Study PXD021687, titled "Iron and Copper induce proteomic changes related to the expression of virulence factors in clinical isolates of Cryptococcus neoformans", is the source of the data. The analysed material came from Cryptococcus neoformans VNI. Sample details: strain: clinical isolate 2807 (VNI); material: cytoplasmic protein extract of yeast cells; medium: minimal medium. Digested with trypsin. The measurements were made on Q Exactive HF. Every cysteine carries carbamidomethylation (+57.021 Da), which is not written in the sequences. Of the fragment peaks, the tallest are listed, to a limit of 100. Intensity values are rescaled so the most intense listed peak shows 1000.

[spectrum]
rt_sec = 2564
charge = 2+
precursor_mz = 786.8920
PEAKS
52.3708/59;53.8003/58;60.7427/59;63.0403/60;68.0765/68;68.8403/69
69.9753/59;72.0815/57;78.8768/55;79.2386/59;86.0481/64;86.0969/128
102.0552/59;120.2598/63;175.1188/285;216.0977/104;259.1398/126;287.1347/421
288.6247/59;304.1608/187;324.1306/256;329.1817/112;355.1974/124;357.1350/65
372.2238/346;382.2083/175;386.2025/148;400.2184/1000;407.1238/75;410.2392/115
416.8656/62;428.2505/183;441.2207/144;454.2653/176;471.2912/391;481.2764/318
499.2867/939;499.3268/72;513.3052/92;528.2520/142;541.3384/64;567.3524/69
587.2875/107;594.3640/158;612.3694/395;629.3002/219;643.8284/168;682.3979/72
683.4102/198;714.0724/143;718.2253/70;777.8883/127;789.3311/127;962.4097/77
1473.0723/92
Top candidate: ASGALVLATCTSHER
Chance of being right: 0.99
PTMs: only the fixed ones; Chemical formula: C64H109N21O23S; Calculated mass: 1571.7726 Da; Mass error: -2.0 ppm; Bonds covered: 12 of 14; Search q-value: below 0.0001
Ion assignments:
m/z 72.0815: imm(V)
m/z 86.0969: imm(L/I)
m/z 102.0552: imm(E)
m/z 175.1188: y1
m/z 216.0977: b3
m/z 259.1398: a4
m/z 287.1347: b4
m/z 304.1608: y2
m/z 329.1817: internal-SGAL
m/z 372.2238: a5
m/z 382.2083: b5-H2O
m/z 400.2184: b5
m/z 441.2207: y3
m/z 471.2912: a6
m/z 481.2764: b6-H2O
m/z 499.2867: b6
m/z 528.2520: y4
m/z 587.2875: y10++
m/z 594.3640: b7-H2O
m/z 612.3694: b7
m/z 629.3002: y5
m/z 643.8284: y11++
m/z 683.4102: b8
m/z 777.8883: precursor-H2O++
m/z 789.3311: y6